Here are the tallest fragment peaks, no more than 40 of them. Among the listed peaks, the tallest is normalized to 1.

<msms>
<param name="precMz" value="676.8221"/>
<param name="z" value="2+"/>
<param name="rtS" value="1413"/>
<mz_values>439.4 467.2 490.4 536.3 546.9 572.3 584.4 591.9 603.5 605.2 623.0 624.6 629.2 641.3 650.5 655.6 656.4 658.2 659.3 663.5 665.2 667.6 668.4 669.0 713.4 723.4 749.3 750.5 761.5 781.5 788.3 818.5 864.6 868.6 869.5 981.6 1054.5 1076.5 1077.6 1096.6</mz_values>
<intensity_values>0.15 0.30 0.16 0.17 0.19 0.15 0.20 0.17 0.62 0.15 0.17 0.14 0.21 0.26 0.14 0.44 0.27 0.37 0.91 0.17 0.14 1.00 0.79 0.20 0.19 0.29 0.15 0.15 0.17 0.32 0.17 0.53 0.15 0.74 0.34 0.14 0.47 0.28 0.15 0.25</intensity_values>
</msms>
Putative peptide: ANISVSGESMTEK
ID confidence: high, 99%
Modifications: none
Chemical formula: C54H93N15O23S
Precursor mass error: +0.5 ppm
Explained intensity: 31%
Residues whose order the peaks leave open: A1-N2, S4-V5, G7-K13
Fragment matches: b5-18 at 467.2, y4-18 at 490.4, b6 at 572.3, y11(2+) at 584.4, prec-18(2+) at 667.6, y7 at 781.5, y8 at 868.6, y8 isotope at 869.5, y10 at 1054.5

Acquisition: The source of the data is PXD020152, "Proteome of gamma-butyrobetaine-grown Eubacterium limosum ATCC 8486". Source species: Eubacterium limosum. Conditions of this sample: strain: ATCC 8486; genome: CP019962.1; material: cells; treatment: gamma-butyrobetaine as growth substrate; dose: 50 mM; medium: defined anaerobic low salt medium. The protease used was trypsin. Mass spectrometer: Orbitrap Fusion. Expect fragment mass errors of up to 0.5 m/z.